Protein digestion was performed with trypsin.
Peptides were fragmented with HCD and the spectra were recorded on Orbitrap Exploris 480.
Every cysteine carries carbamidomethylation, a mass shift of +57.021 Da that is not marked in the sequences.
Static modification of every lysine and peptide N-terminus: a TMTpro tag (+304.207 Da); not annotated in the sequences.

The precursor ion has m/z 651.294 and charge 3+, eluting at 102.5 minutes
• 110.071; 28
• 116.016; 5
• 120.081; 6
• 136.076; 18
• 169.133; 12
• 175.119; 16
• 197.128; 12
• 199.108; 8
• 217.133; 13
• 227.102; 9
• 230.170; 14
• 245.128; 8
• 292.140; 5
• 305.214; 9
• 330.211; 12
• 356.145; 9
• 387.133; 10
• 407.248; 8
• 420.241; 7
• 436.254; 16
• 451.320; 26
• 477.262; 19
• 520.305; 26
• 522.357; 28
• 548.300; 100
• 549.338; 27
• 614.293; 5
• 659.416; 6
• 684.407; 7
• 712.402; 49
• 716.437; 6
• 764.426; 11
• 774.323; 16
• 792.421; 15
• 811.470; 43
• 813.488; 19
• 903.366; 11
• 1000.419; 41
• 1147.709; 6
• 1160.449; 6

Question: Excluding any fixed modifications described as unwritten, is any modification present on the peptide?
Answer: Negative.

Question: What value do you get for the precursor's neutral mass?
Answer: 1950.860 Da. Working: subtract the proton mass 1.00728 from the m/z, then multiply by 3.

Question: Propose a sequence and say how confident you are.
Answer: {"DGAPFCPECYFER": 0.99}

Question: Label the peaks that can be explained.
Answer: imm(F) = 120.081, imm(Y) = 136.076, y1+ = 175.119, internal-PE-CO = 199.108, internal-PF-CO = 217.133, internal-PE = 227.102, internal-PF = 245.128, whole tag = 305.214, internal-CPE = 387.133, b1+ = 420.241, b2+ = 477.262, a3+ = 520.305, b3+ = 548.300, y4+ = 614.293, a5+ = 764.426, y5+ = 774.323, b5+ = 792.421, y6+ = 903.366, y7+ = 1000.419, y8+ = 1160.449
Likely co-fragmented peptide: MLYVPVMPGHAK, 3+, precursor 651.04. Ions: y1+ = 451.320, y2+ = 522.357, b2+ = 549.338, y3+ = 659.416, b3+ = 712.402, y4+ = 716.437, b4+ = 811.470, y5+ = 813.488